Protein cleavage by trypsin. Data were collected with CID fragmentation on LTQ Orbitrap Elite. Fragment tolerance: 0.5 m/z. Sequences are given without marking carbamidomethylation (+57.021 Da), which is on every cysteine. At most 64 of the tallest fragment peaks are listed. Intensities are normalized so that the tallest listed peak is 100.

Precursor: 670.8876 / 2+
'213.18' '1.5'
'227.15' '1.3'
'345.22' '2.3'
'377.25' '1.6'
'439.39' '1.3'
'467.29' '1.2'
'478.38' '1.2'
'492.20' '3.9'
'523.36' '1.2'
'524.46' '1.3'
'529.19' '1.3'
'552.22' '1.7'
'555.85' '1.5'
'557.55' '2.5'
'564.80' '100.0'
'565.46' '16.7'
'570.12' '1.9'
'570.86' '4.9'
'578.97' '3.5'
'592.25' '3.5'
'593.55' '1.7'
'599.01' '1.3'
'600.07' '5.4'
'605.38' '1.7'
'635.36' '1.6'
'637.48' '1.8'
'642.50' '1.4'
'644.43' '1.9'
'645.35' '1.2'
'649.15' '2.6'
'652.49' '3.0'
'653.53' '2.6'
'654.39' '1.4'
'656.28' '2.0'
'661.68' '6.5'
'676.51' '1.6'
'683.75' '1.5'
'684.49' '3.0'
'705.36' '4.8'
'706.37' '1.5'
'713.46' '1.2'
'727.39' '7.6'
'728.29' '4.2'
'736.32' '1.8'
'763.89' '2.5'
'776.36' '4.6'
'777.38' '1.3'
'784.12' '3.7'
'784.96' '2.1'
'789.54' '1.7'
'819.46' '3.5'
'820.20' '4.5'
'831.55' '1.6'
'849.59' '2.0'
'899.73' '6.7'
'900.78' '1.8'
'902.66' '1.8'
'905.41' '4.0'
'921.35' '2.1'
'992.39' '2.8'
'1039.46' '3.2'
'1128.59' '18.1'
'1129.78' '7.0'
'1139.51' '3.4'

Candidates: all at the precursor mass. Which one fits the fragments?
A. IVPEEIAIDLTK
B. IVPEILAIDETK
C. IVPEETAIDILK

B, which is IVPEILAIDETK.

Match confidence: near certain
Fragment annotation: y4 492.20; y10^2 564.80; y10 1128.59; y10+i 1129.78